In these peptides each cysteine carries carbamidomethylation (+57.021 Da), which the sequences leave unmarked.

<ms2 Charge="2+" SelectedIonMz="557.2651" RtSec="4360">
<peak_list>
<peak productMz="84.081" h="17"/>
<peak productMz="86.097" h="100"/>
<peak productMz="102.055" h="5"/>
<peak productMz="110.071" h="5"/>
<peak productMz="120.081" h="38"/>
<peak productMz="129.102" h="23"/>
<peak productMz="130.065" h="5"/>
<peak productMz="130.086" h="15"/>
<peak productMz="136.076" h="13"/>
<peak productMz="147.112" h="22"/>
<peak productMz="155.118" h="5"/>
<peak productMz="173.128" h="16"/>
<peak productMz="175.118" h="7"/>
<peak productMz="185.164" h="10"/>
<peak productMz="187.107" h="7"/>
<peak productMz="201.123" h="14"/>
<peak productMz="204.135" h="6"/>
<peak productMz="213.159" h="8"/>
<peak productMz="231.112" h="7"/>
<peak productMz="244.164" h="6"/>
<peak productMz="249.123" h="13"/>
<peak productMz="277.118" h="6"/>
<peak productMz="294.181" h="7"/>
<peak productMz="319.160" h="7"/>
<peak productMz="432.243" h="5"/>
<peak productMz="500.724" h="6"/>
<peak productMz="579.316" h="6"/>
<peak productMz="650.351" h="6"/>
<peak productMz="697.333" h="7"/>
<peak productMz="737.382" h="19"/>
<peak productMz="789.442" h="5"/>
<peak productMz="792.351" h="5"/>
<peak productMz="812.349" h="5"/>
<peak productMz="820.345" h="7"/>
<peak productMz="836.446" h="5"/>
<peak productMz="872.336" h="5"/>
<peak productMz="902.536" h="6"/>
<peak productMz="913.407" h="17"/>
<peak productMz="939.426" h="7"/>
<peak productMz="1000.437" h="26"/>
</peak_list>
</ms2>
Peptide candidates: {"LSTDSFFFK + a sodium ion in place of a proton (+21.982 Da) (site open)": 0.90}
Neutral mass: 1112.516 Da
Interpreted peaks: 86.097 (imm(L/I)) | 120.081 (imm(F)) | 1000.437 (y8) | 129.102 (y1-H2O) | 147.112 (y1) | 84.081 (imm(K-NH3)) | 913.407 (y7) | 173.128 (a2) | 130.086 (y1-NH3) | 201.123 (b2) | 820.345 (b7) | 294.181 (y2) | 500.724 (y8^2+) | 792.351 (a7) | 812.349 (y6)

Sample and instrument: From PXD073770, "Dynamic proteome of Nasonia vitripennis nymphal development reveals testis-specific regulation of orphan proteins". Sample organism: Nasonia vitripennis. The digestion used trypsin. Spectrometer: Q Exactive HF.